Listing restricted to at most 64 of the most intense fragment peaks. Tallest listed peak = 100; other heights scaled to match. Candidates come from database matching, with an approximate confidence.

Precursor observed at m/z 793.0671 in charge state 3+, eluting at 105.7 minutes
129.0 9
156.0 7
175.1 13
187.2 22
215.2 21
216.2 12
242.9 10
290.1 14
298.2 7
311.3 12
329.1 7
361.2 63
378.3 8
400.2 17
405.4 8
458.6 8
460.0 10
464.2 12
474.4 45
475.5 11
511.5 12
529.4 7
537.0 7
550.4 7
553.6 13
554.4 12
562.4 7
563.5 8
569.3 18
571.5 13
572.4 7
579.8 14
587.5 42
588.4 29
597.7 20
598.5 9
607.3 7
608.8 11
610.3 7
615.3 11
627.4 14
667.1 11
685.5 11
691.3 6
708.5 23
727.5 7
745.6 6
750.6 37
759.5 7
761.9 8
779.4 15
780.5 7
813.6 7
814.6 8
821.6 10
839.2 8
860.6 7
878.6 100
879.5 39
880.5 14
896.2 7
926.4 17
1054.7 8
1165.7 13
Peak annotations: 175.1 -> y1; 290.1 -> y2; 361.2 -> y3; 474.4 -> y4; 587.5 -> y5; 821.6 -> y7; 878.6 -> y8; 1165.7 -> y11; 215.2 -> b2; 400.2 -> b4; 813.6 -> b9; 926.4 -> b10; 571.5 -> b12^2+; 814.6 -> b18^2+; 860.6 -> y8-H2O; 627.4 -> b7-H2O; 562.4 -> b12-H2O^2+; 187.2 -> a2; 750.6 -> y6 or b16^2+; 475.5 -> y4 isotope; 879.5 -> y8 isotope
Assignment: DVGQGMGPALNTASSLGAYILADR (prob. 0.99)
PTMs: none; Formula: C101H165N29O35S; Precursor mass error: +2.1 ppm; Intensity explained: 54%; Cleavages seen: 14 of 23; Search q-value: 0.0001; Source protein: Molybdate or tungstate transport (modB, A0A2N9AQE1); Protein positions: 174-197; Taxon: Methylorubrum extorquens; Neutral mass: 2376.179 Da

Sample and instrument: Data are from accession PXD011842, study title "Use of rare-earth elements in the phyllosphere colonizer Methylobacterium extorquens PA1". Species of origin: Methylorubrum extorquens PA1. Digestion enzyme: trypsin. MS/MS on Orbitrap Fusion, fragmentation by HCD. Fragments were measured at unit resolution, so match them within 0.5 m/z.